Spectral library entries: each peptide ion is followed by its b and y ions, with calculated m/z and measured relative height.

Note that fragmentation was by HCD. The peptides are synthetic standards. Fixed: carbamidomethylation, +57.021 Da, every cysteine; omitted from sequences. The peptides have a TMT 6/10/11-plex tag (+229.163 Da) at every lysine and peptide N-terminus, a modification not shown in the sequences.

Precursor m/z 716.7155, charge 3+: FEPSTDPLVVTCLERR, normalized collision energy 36
```text
166.114,130 <y2^2>
175.119,210 <y1>
331.220,70 <y2>
367.192,10 <y5^2>
377.239,70 <b1>
417.716,20 <y6^2>
467.250,20 <y7^2>
506.281,280 <b2>
516.785,50 <y8^2>
573.347,20 <y4>
621.853,999 <y10^2>
690.366,40 <b4>
733.377,20 <y5>
773.406,50 <y13^2>
791.414,30 <b5>
821.933,140 <y14^2>
834.425,60 <y6>
886.454,30 <y15^2>
906.441,629 <b6>
933.493,40 <y7>
1032.562,30 <y8>
1116.578,80 <b8>
1215.646,30 <b9>
1242.699,40 <y10>
1314.714,10 <b10>
```

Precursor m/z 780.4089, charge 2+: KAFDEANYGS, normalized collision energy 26
```text
326.135,50 <y3>
440.178,20 <y4>
525.305,170 <b5^2>
560.824,200 <b6^2>
587.428,40 <b1>
617.845,999 <b7^2>
640.257,10 <y6>
658.465,20 <b2>
699.377,649 <b8^2>
727.888,410 <b9^2>
805.534,10 <b3>
920.561,30 <b4>
1049.603,20 <b5>
1120.640,30 <b6>
1234.683,50 <b7>
```

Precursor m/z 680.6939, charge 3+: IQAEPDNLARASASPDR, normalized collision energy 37
```text
175.119,999 <y1>
343.254,300 <b1>
387.199,70 <y3>
430.223,20 <y8^2>
465.741,30 <y9^2>
471.313,230 <b2>
474.231,70 <y4>
522.283,20 <y10^2>
542.350,190 <b3>
545.268,60 <y5>
579.305,969 <y11^2>
632.300,120 <y6>
636.818,10 <y12^2>
669.372,80 <b10^2>
671.393,649 <b4>
685.345,539 <y13^2>
703.337,210 <y7>
704.891,10 <b11^2>
748.407,30 <b12^2>
749.866,40 <y14^2>
783.925,50 <b13^2>
785.384,100 <y15^2>
827.442,160 <b14^2>
849.414,150 <y16^2>
883.472,320 <b6>
933.481,360 <b16^2>
997.515,90 <b7>
1110.599,20 <b8>
```

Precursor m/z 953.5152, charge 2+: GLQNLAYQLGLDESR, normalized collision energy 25
```text
175.119,240 <y1>
262.151,599 <y2>
287.192,110 <b1>
391.194,999 <y3>
400.276,260 <b2>
506.221,150 <y4>
528.334,280 <b3>
619.305,30 <y5>
642.377,230 <b4>
676.326,270 <y6>
755.461,400 <b5>
789.410,190 <y7>
826.498,509 <b6>
917.469,330 <y8>
989.562,400 <b7>
1080.532,280 <y9>
1117.620,320 <b8>
1151.569,370 <y10>
1230.704,270 <b9>
1264.653,140 <y11>
1378.696,180 <y12>
1400.810,120 <b11>
1506.755,150 <y13>
1515.837,509 <b12>
1619.839,60 <y14>
```

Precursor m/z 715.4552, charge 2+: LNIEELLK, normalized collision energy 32
```text
343.254,879 <b1>
376.276,999 <y1>
457.297,679 <b2>
489.360,529 <y2>
570.381,460 <b3>
602.444,500 <y3>
699.424,579 <b4>
731.486,519 <y4>
828.466,619 <b5>
860.529,709 <y5>
941.551,609 <b6>
973.613,330 <y6>
1054.635,539 <b7>
1087.656,859 <y7>
```

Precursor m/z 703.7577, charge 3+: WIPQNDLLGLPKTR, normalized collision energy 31
```text
175.119,80 <y1>
365.742,80 <y4^2>
416.250,280 <b1>
450.795,80 <y6^2>
507.337,80 <y7^2>
529.334,679 <b2>
563.879,679 <y8^2>
730.477,240 <y4>
754.445,80 <b4>
790.970,999 <y12^2>
847.512,240 <y13^2>
900.583,240 <y6>
968.077,80 <b13^2>
983.515,360 <b6>
1013.667,120 <y7>
1096.599,80 <b7>
1266.704,40 <b9>
```

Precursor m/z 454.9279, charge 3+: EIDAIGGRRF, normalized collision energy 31
```text
166.086,130 <y1>
268.159,20 <y4^2>
296.669,40 <y5^2>
322.187,30 <y2>
353.211,60 <y6^2>
388.730,80 <y7^2>
446.243,120 <y8^2>
472.297,30 <b2>
521.298,70 <b8^2>
587.324,729 <b3>
592.331,90 <y5>
658.361,999 <b4>
705.415,40 <y6>
771.445,40 <b5>
776.453,50 <y7>
```

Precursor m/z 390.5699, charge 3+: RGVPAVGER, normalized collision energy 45
```text
175.119,999 <y1>
181.095,30 <y3^2>
193.639,470 <b1^2>
222.150,270 <b2^2>
271.684,70 <b3^2>
304.162,40 <y2>
320.211,210 <b4^2>
355.729,130 <b5^2>
361.183,210 <y3>
386.271,110 <b1>
443.293,90 <b2>
460.251,240 <y4>
531.289,280 <y5>
542.361,80 <b3>
628.341,170 <y6>
639.414,50 <b4>
710.451,70 <b5>
784.431,30 <y8>
```

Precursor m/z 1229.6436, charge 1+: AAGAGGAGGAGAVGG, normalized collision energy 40
```text
301.207,999 <b1>
372.244,629 <b2>
429.266,819 <b3>
500.303,480 <b4>
557.324,430 <b5>
614.346,639 <b6>
685.383,280 <b7>
742.405,230 <b8>
799.426,360 <b9>
870.463,200 <b10>
927.485,340 <b11>
998.522,70 <b12>
```

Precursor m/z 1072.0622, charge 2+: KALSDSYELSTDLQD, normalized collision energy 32
```text
262.103,130 <y2>
375.187,30 <y3>
587.428,90 <b1>
591.262,10 <y5>
612.355,120 <b7^2>
658.465,40 <b2>
676.877,729 <b8^2>
733.419,410 <b9^2>
771.549,60 <b3>
776.935,230 <b10^2>
827.459,30 <b11^2>
858.581,20 <b4>
884.972,999 <b12^2>
941.514,120 <b13^2>
973.608,170 <b5>
1005.543,60 <b14^2>
1060.640,40 <b6>
1223.704,60 <b7>
1352.746,140 <b8>
1465.830,80 <b9>
1552.862,20 <b10>
1768.937,20 <b12>
```